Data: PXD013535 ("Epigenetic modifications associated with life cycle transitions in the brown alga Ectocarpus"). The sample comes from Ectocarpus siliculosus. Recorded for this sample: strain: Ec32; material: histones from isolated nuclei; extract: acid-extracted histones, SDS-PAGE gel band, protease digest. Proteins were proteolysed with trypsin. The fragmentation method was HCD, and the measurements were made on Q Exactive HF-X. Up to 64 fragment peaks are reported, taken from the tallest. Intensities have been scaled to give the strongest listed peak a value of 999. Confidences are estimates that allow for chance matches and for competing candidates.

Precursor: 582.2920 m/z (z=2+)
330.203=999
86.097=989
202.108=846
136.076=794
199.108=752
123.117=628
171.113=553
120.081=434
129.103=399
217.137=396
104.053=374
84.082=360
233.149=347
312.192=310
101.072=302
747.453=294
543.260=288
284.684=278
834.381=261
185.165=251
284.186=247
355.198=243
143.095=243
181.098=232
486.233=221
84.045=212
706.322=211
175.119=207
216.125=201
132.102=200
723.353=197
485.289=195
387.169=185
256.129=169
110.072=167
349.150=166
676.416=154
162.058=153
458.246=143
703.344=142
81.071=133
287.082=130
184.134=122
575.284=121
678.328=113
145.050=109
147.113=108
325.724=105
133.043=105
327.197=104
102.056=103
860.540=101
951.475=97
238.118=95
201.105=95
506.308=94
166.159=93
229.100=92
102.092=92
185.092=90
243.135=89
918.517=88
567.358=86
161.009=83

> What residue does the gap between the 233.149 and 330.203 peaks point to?
Delta = 97.054; match: proline (P) (residue mass 97.053).

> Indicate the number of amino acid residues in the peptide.
Its length is 11 residues.

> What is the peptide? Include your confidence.
MPSAVGYQPTL
Estimated probability: 0.99
Other candidates: nothing close

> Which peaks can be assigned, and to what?
84.05,imm Q-17
86.10,imm L/I
101.07,imm Q
104.05,imm M
132.10,y1
136.08,imm Y
201.11,a2
229.10,b2
233.15,y2
238.12,int. PSA-18
256.13,int. PSA
312.19,y3-18
330.20,y3
349.15,int. GYQ
355.20,int. PSAV
387.17,b4
486.23,b5
543.26,b6
575.28,int. PSAVGY
678.33,a7
706.32,b7
834.38,b8

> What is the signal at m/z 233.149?
Peak at m/z 233.149, assigned y2: the last 2 residues (TL), charge 1+.

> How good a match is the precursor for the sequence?
With a calculated m/z of 582.2919, the error comes to +0.2 ppm.